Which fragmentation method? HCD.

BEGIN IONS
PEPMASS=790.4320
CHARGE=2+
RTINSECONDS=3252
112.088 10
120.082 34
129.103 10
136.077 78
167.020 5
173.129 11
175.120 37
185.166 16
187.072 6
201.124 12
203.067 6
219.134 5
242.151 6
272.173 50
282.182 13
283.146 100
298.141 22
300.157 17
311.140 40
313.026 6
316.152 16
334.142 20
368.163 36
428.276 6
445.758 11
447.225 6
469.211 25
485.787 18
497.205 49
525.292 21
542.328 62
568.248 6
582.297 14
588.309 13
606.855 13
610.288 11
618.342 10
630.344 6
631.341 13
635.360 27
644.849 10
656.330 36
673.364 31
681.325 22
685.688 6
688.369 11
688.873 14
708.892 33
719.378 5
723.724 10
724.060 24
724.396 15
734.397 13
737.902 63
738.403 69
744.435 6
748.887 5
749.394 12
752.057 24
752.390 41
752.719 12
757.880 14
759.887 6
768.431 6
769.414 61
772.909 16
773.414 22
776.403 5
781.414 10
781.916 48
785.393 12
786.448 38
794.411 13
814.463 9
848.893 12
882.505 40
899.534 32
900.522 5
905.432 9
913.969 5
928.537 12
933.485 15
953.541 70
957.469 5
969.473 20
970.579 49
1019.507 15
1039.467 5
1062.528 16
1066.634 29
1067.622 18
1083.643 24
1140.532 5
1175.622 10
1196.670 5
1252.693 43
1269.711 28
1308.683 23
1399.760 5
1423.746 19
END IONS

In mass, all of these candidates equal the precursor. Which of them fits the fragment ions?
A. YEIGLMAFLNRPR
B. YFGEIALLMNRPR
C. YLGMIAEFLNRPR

Selected: B, YFGEIALLMNRPR. Per candidate, the matched b and y ions number 5 for A, 21 for B and 5 for C.

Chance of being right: 0.99
Interpreted peaks:
112.088: R-NH3 immonium
120.082: F immonium
136.077: Y immonium
175.120: y1
187.072: internal GE
272.173: y2
283.146: a2
300.157: internal GEI
311.140: b2
334.142: internal FGE
368.163: b3
428.276: y3
447.225: internal FGEI
469.211: a4
485.787: y8^2
497.205: b4
525.292: y4-NH3
542.328: y9^2
582.297: a5
606.855: y10^2
610.288: b5
635.360: y11^2
656.330: y5-NH3
673.364: y5
681.325: b6
708.892: y12^2
769.414: y6-NH3
776.403: b7-H2O
781.414: precursor-H2O^2
781.916: precursor-NH3^2
786.448: y6
794.411: b7
882.505: y7-NH3
899.534: y7
953.541: y8-NH3
970.579: y8
1066.634: y9-NH3
1083.643: y9
1252.693: y11-NH3
1269.711: y11
1308.683: b11
1399.760: y12-NH3